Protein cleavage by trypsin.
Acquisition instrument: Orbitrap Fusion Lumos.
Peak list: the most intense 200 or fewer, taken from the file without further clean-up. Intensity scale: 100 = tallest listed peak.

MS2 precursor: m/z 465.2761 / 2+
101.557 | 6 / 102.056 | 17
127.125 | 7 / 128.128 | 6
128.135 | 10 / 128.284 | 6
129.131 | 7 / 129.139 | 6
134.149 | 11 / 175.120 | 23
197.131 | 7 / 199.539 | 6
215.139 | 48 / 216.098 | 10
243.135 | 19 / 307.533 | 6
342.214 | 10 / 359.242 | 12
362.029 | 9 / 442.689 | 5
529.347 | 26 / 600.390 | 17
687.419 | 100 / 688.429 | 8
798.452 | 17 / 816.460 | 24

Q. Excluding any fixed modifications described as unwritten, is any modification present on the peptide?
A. No modification to report.

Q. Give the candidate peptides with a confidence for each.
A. LESAGIALR
Certainty: 0.99

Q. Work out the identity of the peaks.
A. y1 = 175.120, y3 = 359.242, y5 = 529.347, y6 = 600.390, y7 = 687.419, y8 = 816.460, b2 = 243.135, y3-NH3 = 342.214, y8-H2O = 798.452, a2 = 215.139, int. SAG = 216.098, imm(E) = 102.056

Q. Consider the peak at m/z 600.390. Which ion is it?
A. The peak at m/z 600.390 belongs to y6, i.e. the last 6 residues (AGIALR), charge 1+.

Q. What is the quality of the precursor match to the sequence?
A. A theoretical m/z of 465.2744 puts the error at +3.7 ppm.